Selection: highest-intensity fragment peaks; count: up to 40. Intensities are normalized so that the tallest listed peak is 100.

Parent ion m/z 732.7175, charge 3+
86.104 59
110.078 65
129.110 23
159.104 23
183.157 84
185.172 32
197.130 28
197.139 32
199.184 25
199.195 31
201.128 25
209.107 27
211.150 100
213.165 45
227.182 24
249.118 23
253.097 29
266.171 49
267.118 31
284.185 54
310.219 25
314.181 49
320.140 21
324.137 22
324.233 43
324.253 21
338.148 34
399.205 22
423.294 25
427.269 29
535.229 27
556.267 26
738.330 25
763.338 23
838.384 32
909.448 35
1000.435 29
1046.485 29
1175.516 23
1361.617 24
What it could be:
1. VPLLVVDVWEHAYYIDHK, 0.99
Mods: none | Molecular formula: C106H154N24O27 | Calculated mass: 2195.1415 Da | Explained intensity: 18% | Cleavages seen: 9 of 17 | Protein match: Superoxide dismutase [Fe] (sodB, P43312)
Identified fragments:
b2: 197.130
b3: 310.219
y3: 399.205
b4: 423.294
y6: 838.384
y7: 909.448
y8: 1046.485
y9: 1175.516
y10: 1361.617

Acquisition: Experimental condition: organism: Helicobacter pylori. The digesting enzyme was trypsin.